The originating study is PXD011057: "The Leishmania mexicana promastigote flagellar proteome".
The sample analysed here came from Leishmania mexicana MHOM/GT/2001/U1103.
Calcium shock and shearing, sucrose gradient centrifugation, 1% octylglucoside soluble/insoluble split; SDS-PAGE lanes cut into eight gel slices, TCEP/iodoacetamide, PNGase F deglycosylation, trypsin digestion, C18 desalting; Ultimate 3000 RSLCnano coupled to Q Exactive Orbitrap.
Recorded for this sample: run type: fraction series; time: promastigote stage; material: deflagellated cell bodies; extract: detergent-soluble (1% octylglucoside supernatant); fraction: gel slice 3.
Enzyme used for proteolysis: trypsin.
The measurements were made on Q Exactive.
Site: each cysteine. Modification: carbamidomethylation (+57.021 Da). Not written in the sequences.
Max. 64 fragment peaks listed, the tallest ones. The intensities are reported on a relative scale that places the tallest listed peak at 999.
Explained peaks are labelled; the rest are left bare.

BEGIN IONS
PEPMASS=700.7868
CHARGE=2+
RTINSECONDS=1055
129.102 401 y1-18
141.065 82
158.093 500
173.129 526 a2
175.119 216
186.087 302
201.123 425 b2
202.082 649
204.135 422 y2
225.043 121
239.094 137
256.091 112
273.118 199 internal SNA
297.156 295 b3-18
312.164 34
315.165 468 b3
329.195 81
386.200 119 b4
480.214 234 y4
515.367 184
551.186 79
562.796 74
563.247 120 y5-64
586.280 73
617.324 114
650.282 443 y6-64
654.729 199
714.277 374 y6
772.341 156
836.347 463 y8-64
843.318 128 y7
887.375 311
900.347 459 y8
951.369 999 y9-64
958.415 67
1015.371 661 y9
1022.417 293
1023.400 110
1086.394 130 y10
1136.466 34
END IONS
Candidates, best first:
  ISNADGESM(+15.99)M(+15.99)EGK | 99%
Mods: oxidation on M9 and oxidation on M10
Matched intensity: 64%
Bond coverage: 8 of 12
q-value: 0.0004
Protein match: NAD-specific glutamate dehydrogenase (LMXM_15_1010, E9AQA0)
Residues: 788-800
Protein's organism: Leishmania mexicana
Order not shown by the fragments: I1-S2, S8-M9, M10-E11, G12-K13